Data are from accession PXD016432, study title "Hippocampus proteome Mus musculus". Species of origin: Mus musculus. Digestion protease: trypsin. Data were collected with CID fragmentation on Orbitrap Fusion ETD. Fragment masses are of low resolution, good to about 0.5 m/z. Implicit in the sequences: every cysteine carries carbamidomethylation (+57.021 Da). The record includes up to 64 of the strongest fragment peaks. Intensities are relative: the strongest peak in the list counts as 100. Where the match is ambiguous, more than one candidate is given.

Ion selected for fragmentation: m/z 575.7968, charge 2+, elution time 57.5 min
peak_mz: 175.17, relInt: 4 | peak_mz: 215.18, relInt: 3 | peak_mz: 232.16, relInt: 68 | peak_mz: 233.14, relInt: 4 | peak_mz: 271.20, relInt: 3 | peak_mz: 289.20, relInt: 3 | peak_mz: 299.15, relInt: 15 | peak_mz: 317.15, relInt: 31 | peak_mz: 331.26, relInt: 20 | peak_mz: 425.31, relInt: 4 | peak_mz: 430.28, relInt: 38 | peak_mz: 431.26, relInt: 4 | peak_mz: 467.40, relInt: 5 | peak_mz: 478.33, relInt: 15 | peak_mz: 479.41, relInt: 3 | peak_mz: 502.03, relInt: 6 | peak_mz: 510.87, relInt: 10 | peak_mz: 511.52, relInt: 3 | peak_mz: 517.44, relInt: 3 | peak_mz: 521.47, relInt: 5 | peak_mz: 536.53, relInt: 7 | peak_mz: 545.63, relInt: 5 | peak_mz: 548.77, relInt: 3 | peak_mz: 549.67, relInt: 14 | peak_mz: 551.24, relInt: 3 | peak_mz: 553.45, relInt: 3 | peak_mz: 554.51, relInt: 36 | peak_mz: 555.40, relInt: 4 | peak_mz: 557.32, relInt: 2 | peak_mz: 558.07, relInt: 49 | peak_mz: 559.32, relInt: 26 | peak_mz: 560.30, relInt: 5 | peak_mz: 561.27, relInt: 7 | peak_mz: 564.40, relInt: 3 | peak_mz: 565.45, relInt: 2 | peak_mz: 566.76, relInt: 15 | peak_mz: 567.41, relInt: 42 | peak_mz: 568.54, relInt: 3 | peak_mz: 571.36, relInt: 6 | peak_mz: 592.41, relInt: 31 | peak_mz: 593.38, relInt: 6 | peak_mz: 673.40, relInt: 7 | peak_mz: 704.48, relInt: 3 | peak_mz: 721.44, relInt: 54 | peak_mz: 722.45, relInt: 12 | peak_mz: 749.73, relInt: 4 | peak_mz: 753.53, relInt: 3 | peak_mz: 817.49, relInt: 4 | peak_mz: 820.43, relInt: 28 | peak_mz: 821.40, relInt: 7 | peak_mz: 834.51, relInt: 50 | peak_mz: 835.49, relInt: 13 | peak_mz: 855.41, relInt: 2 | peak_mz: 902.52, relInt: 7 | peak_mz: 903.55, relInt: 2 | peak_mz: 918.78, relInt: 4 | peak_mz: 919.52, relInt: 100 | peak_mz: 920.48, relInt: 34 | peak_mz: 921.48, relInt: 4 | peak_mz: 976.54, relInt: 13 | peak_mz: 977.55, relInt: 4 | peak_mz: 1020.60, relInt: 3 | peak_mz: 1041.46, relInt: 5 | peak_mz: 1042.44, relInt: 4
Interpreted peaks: y1 175.17 | y2-NH3 215.18 | y2 232.16 | a3 289.20 | b3-H2O 299.15 | b3 317.15 | y3 331.26 | b4 430.28 | b4 13C 431.26 | y8++ 467.40 | y4 478.33 | y4 13C 479.41 | y9++ 510.87 | b5 559.32 | b5 13C 560.30 | precursor-H2O++ 566.76 | y5 592.41 | y5 13C 593.38 | b6 673.40 | y6-NH3 704.48 | y6 721.44 | y6 13C 722.45 | y7-NH3 817.49 | b7 820.43 | b7 13C 821.40 | y7 834.51 | y7 13C 835.49 | b8-NH3 902.52 | b8-NH3 13C 903.55 | b8 919.52 | b8 13C 920.48 | b9 976.54 | b9 13C 977.55 | y9 1020.60
ID: [+43.0058]-SSVLENFVGR
Assignment confidence: probable
Competing matches: n/a
Mods: carbamylation on the N-terminus
Intensity explained: 72%
Cleavages seen: 9 of 9
Precursor neutral mass: 1149.579 Da